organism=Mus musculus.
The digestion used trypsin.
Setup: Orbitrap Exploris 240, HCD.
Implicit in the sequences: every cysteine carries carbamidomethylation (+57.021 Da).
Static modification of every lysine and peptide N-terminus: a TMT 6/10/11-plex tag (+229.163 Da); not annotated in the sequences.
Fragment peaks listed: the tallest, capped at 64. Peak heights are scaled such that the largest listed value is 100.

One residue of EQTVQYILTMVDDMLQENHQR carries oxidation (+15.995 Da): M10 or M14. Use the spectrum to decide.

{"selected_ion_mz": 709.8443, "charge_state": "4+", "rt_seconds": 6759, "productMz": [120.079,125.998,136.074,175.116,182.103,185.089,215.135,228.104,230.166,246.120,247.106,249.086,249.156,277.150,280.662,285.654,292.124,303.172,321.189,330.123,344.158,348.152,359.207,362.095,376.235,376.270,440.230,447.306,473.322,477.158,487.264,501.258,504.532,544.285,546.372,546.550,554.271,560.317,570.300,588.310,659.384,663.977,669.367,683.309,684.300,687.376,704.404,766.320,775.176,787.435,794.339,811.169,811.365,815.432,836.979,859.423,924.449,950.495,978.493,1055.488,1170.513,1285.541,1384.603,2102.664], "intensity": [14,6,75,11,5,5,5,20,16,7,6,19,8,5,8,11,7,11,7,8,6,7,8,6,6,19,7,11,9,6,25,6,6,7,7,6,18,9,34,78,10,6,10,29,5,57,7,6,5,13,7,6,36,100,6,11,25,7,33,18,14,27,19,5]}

Modification site M10, peptide EQTVQYILTM[Oxidation]VDDMLQENHQR. It is M10, and not M14, that fits y(8)+ at 1055.488, y(10)+ at 1285.541 and y(11)+ at 1384.603.

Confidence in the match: almost certain
Assigned peaks: 175.116: y(1)+ +R, 303.172: y(2)+ +Q, 440.230: y(3)+ +H, 554.271: y(4)+ +N, 683.309: y(5)+ +E, 811.365: y(6)+ +Q, 924.449: y(7)+ +L, 1055.488: y(8)+ +M, 1170.513: y(9)+ +D, 1285.541: y(10)+ +D, 1384.603: y(11)+ +V, 766.320: y(12)++ +M[Oxidation], 359.207: b(1)+ +E, 487.264: b(2)+ +Q, 588.310: b(3)+ +T, 687.376: b(4)+ +V, 815.432: b(5)+ +Q, 978.493: b(6)+ +Y, 794.339: y(6)-NH3+, 684.300: y(11)-NH3++, 570.300: b(3)-H2O+, 669.367: b(4)-H2O+, 560.317: a(3)+, 659.384: a(4)+, 787.435: a(5)+, 950.495: a(6)+, 215.135: internal LT, 247.106: internal M[Oxidation]V, 249.086: internal TM[Oxidation], 249.156: internal YI-CO, 277.150: internal YI, 292.124: internal QY, 330.123: internal VDD, 348.152: internal TM[Oxidation]V, 362.095: internal DDM, 477.158: internal M[Oxidation]VDD, 136.074: immonium Y, 230.166: whole tag